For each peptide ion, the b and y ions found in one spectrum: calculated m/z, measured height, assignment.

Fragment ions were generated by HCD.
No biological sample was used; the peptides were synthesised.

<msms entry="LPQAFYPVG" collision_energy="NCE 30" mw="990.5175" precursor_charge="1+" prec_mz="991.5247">
<mzs>211.144 272.160 339.203 410.240 435.224 557.308 720.372 878.441 916.493</mzs>
<intensities>11 74 28 84 47 100 89 9 8</intensities>
<ann>"b2" "y3" "b3" "b4" "y4" "b5" "b6" "y8" "b8"</ann>
</msms>

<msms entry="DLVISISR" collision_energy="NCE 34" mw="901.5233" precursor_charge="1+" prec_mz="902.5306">
<mzs>175.119 229.118 262.151 328.187 375.235 441.271 462.267 528.303 575.351 641.387 674.420 728.419 787.504</mzs>
<intensities>47 55 13 100 7 22 12 21 7 2 5 2 91</intensities>
<ann>"y1" "b2" "y2" "b3" "y3" "b4" "y4" "b5" "y5" "b6" "y6" "b7" "y7"</ann>
</msms>

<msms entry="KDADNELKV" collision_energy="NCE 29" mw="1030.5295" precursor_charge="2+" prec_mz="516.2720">
<mzs>118.086 244.129 246.181 359.265 430.193 457.733 544.236 602.351 673.279 717.378 786.363 788.415 903.442 914.458</mzs>
<intensities>50 44 56 24 9 18 3 9 41 6 100 53 65 18</intensities>
<ann>"y1" "b2" "y2" "y3" "b4" "b8^2" "b5" "y5" "b6" "y6" "b7" "y7" "y8" "b8"</ann>
</msms>

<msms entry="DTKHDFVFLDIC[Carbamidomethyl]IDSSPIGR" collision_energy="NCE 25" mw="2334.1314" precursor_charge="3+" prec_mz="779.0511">
<mzs>173.092 175.119 217.082 221.642 232.140 422.203 422.730 442.277 482.236 495.738 502.745 529.309 552.280 559.287 597.263 609.793 616.341 616.801 666.335 673.343 731.368 744.331 746.350 802.893 843.400 844.452 860.406 903.922 947.438 990.468 995.988 1004.483 1052.506 1103.552 1110.560 1117.567 1218.579 1232.594 1331.663 1345.678 1491.694</mzs>
<intensities>2 3 1 2 8 3 1 26 1 9 24 16 16 12 2 80 29 4 47 3 100 5 50 22 15 63 18 7 10 9 2 80 2 9 2 17 20 21 15 3 4</intensities>
<ann>"b3^2" "y1" "b2" "y4^2" "y2" "b7^2" "y8^2" "y4" "b4" "b8^2" "y9^2" "y5" "b9^2" "y10^2" "b5" "b10^2" "y6" "y11^2" "b11^2" "y12^2" "y7" "b6" "b12^2" "b13^2" "b7" "y8" "b14^2" "b15^2" "b16^2" "b8" "y17^2" "y9" "b18^2" "b9" "y19^2" "y10" "b10" "y11" "b11" "y12" "b12"</ann>
</msms>

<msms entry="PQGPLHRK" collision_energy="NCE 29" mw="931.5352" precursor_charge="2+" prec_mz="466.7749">
<mzs>147.113 226.119 283.140 303.214 325.708 354.219 393.722 418.248 440.273 493.277 553.357 630.336 650.410 707.431 835.490</mzs>
<intensities>4 41 12 5 2 9 5 10 8 1 2 4 18 100 22</intensities>
<ann>"y1" "b2" "b3" "y2" "y5^2" "y6^2" "b7^2" "y7^2" "y3" "b5" "y4" "b6" "y5" "y6" "y7"</ann>
</msms>

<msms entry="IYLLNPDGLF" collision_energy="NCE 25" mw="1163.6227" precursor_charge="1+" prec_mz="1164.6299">
<mzs>166.086 277.155 390.239 503.323 548.271 617.366 662.314 775.398 829.445 886.467 888.483 999.551 1051.546</mzs>
<intensities>2 14 25 6 100 14 27 6 5 19 5 24 3</intensities>
<ann>"y1" "b2" "b3" "b4" "y5" "b5" "y6" "y7" "b7" "b8" "y8" "b9" "y9"</ann>
</msms>

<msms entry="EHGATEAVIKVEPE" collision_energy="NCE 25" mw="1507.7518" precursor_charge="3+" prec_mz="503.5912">
<mzs>148.060 245.113 267.109 313.132 324.130 348.651 357.705 374.156 395.167 398.185 407.239 442.758 454.727 473.224 496.215 518.775 568.309 601.319 625.258 632.830 681.357 696.295 714.403 795.363 813.472 884.509 908.447</mzs>
<intensities>15 100 12 6 3 21 10 2 5 8 10 1 2 2 9 2 14 33 36 76 8 94 77 31 15 5 15</intensities>
<ann>"y1" "y2" "b2" "b6^2" "b3" "b7^2" "y6^2" "y3" "b4" "b8^2" "y7^2" "y8^2" "b9^2" "y4" "b5" "b10^2" "b11^2" "y5" "b6" "b12^2" "b13^2" "b7" "y6" "b8" "y7" "y8" "b9"</ann>
</msms>

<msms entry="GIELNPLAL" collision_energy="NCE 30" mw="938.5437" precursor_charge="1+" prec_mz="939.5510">
<mzs>171.113 203.139 300.155 316.223 413.276 527.282 624.335 737.419 808.456</mzs>
<intensities>23 6 42 6 100 11 11 9 13</intensities>
<ann>"b2" "y2" "b3" "y3" "y4" "b5" "b6" "b7" "b8"</ann>
</msms>

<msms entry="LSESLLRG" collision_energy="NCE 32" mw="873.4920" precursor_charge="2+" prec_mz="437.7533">
<mzs>201.123 232.140 330.166 345.224 417.198 458.309 545.341 674.383 761.415</mzs>
<intensities>14 7 2 11 2 8 46 59 100</intensities>
<ann>"b2" "y2" "b3" "y3" "b4" "y4" "y5" "y6" "y7"</ann>
</msms>

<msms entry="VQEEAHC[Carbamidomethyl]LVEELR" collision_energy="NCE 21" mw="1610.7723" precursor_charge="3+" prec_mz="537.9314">
<mzs>228.134 288.203 357.177 427.677 459.739 484.219 528.269 533.753 546.288 563.787 628.309 645.357 692.830 756.859</mzs>
<intensities>31 4 2 2 2 5 4 4 9 7 9 5 100 20</intensities>
<ann>"b2" "y2" "b3" "b7^2" "y7^2" "b8^2" "y8^2" "b9^2" "y4" "y9^2" "y10^2" "y5" "y11^2" "y12^2"</ann>
</msms>

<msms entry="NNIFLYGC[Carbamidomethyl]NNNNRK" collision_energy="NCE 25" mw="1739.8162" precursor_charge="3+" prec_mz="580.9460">
<mzs>147.113 229.093 342.177 488.723 570.254 626.796 700.330 756.872 759.386 813.894 976.438 1139.501</mzs>
<intensities>3 37 16 10 39 37 100 32 2 3 4 3</intensities>
<ann>"y1" "b2" "b3" "y8^2" "y9^2" "y10^2" "y11^2" "y12^2" "y6" "y13^2" "y8" "y9"</ann>
</msms>